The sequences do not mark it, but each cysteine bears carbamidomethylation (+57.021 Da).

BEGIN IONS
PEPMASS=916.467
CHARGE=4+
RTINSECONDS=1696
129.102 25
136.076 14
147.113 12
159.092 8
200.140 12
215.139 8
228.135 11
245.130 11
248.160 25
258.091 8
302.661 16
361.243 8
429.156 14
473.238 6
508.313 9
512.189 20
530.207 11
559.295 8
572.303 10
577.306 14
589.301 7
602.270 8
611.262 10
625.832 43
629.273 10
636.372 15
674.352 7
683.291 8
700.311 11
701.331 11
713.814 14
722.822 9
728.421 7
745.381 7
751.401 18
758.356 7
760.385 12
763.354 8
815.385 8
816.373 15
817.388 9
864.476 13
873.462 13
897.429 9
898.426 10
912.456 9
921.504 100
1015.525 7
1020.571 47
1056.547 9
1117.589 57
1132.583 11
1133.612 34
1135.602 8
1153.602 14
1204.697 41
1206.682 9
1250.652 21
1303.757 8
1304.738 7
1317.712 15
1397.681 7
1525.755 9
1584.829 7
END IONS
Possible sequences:
* IKGYPVWGNPNAVEPFLDENATPPPACPSIVNAK: 0.60
Annotated peaks: 147.113 is y1+ +K | 728.421 is y7+ | 1056.547 is y10+ +PAC | 1153.602 is y11+ +P | 577.306 is y11++ | 1250.652 is y12+ +P | 625.832 is y12++ | 1015.525 is b9+ | 1525.755 is b14+ | 129.102 is y1-H2O+ | 200.140 is y2-H2O+ | 1135.602 is y11-H2O+ | 760.385 is y15-NH3++ | 136.076 is imm(Y) | 159.092 is imm(W)
Probable second peptide in the scan: KQESVEDVPCGNTVALVGLDQFITK, 3+, precursor 916.47. Ions: 248.160 is y2+ | 361.243 is y3+ | 473.238 is b4+ | 508.313 is y4+ | 572.303 is b5+ | 636.372 is y5+ | 751.401 is y6+ | 816.373 is b7+ | 864.476 is y7+ | 921.504 is y8+ | 1020.571 is y9+ | 1204.697 is y11+ | 1303.757 is y12+

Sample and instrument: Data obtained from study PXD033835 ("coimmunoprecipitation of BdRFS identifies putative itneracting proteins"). The sample comes from Brachypodium distachyon. Experimental condition: material: leaf; health: healthy; extract: co-immunoprecipitation eluate, in-gel trypsin digest. Cleaved with trypsin. Fragmentation was carried out by HCD, with Q Exactive HF as the instrument.